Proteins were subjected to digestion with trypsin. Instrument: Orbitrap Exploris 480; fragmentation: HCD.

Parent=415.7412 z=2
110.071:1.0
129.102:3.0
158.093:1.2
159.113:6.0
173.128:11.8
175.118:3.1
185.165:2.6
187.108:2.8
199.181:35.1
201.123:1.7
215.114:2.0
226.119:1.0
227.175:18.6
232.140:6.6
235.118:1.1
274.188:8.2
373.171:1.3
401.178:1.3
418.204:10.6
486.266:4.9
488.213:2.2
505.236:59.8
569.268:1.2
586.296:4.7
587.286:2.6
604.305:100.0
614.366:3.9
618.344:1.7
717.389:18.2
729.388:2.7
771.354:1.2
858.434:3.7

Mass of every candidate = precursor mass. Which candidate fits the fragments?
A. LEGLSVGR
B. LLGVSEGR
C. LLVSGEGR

Answer: C
Looking at matched b and y ions, we get 3 for A, 5 for B and 7 for C.

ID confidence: confident, 99%
Marked peaks:
158.093	y1-NH3
159.113	internal VS-CO
175.118	y1
187.108	internal VS
199.181	a2
215.114	y2-NH3
227.175	b2
232.140	y2
373.171	internal VSGE
401.178	y4-NH3
418.204	y4
488.213	y5-NH3
505.236	y5
586.296	y6-H2O
604.305	y6
717.389	y7
Another precursor seems to contribute: SISVEDKPDVR [z=3] - b2 201.123, y2 274.188, y4 486.266, y5 614.366, y6 729.388, y7 858.434